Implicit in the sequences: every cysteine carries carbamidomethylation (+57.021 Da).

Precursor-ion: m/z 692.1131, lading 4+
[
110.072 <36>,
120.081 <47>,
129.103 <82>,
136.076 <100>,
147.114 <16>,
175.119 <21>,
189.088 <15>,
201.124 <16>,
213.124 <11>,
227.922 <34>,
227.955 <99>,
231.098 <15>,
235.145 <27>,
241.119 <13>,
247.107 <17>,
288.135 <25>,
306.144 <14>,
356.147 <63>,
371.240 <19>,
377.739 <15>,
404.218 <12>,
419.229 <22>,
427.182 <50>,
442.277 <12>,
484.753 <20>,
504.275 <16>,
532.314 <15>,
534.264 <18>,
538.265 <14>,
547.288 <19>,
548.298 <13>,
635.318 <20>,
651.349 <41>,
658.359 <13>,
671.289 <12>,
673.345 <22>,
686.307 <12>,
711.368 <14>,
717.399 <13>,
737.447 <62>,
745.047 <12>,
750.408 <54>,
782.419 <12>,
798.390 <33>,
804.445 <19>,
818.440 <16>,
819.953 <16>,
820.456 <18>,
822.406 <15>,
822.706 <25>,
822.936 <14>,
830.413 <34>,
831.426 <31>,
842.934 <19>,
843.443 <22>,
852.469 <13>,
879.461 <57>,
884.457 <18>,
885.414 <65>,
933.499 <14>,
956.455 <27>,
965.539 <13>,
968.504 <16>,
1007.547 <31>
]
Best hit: KGSFNPVTHIYTAQDVKEVIEYAR (99%)
Organism: Mus musculus | Order not fixed by the main ion series: K1-N5, P6-T8, Y11-T12, A13-D15, E21-A23
What each peak is:
175.12 y1
538.27 y4
651.35 y5
750.41 y6
879.46 y7
1007.55 y8
504.28 y8++
842.93 y14++
534.26 b5
831.43 b8
968.50 b9
484.75 b9++
673.35 b12++
830.41 b15++
110.07 Imm-H
120.08 Imm-F
136.08 Imm-Y
843.44 y14++ iso1

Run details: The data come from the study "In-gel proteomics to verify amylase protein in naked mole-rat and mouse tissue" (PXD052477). The study's record names Mus musculus and Heterocephalus glaber. Tissue homogenized in RIPA, SDS-PAGE, gel bands (22-65 kDa) excised, reduced, alkylated, trypsin digested, StageTip cleanup; nanoLC C18 on Orbitrap Exploris 480 with FAIMS (-40/-60 V), DDA top 12. Conditions of this sample: extract: in-gel tryptic digest. The protein sample was treated with trypsin for digestion. Acquisition details: instrument Orbitrap Exploris 480, fragmentation HCD.